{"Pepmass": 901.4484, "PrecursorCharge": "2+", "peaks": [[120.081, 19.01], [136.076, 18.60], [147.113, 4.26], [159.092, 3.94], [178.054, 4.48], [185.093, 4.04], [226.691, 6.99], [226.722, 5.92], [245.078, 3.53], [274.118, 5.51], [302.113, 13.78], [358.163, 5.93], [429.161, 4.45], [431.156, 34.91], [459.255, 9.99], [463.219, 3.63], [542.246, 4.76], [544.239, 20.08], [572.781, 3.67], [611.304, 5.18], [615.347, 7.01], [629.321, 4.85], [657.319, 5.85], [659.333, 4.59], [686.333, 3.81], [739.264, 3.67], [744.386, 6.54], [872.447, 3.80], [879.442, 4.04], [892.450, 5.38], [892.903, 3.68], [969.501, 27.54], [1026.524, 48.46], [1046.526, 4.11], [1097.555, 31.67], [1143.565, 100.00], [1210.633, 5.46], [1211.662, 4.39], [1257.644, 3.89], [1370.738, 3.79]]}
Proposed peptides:
1. FSLDELAGPGAEGPSNLK, probability 99%
Chemical formula: C79H124N20O28; Mass error: -4.0 ppm; Intensity explained: 36%; Bonds covered: 9 of 17; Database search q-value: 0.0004; Protein match: E3 ubiquitin-protein ligase RNF8 (RNF8, O76064); Organism: Homo sapiens; Order not fixed by the main ion series: F1-D4, G10-A11, G13-L17
Fragment annotation:
147.113	y1 +K
615.347	y6
744.386	y7 +E
872.447	y9 +GA
969.501	y10 +P
1026.524	y11 +G
1097.555	y12 +A
1210.633	y13 +L
463.219	b4
892.450	prec-H2O²⁺
358.163	internal LDE
120.081	imm. F

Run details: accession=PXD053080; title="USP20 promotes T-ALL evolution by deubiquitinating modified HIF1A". The sample was obtained from Homo sapiens. The sample: material: cell lysate immunoprecipitate; genotype: USP20-Flag overexpression; treatment: anti-Flag (USP20-Flag) pull-down. The proteins had been digested by trypsin. The data come from Orbitrap Exploris 480. These are deconvoluted peaks, so an ion of higher charge, the precursor included, can appear at its 1+ m/z.